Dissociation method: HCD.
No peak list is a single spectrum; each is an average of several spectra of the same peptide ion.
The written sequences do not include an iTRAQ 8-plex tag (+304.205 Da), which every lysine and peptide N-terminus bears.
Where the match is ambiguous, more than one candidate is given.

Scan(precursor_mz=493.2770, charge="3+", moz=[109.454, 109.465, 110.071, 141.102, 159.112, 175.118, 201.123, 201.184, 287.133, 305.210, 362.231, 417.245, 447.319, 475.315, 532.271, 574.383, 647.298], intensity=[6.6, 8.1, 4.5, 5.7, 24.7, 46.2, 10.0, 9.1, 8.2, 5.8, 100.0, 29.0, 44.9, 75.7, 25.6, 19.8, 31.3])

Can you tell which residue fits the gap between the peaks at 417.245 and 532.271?
The residue matching the gap of 115.026 is aspartate (D), residue mass 115.027.

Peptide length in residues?
Residues: 11.

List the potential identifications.
GLVASVDDLER (very strong)

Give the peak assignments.
175.118  y1
287.133  y2-NH3
305.210  tag ion
362.231  b1
417.245  y3
447.319  a2
475.315  b2
532.271  y4
574.383  b3
647.298  y5

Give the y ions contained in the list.
y1, y3, y4 and y5.